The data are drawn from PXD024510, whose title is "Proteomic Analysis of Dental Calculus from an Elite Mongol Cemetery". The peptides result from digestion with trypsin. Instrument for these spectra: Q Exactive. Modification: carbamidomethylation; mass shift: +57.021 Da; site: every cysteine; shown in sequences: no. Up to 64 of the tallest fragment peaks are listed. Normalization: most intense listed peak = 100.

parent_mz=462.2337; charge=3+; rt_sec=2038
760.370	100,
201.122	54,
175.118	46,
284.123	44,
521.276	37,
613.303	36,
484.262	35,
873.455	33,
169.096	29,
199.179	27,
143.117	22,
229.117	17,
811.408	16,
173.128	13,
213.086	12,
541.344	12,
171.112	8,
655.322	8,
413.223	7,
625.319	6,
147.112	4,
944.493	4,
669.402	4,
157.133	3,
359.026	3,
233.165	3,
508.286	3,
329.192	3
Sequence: VEDPAIFEATHR
Certainty: secure
Molecular formula: C61H93N17O20; Calculated mass: 1383.6783 Da; Bond coverage: 9 of 11; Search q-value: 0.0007; Precursor neutral mass: 1383.679 Da
Interpreted peaks:
mz,ion
169.10,internal PA
175.12,y1
201.12,a2
213.09,internal DP
229.12,b2
284.12,internal DPA
413.22,y3
484.26,y4
521.28,y9^2+
613.30,y5
625.32,b6
760.37,y6
873.46,y7
944.49,y8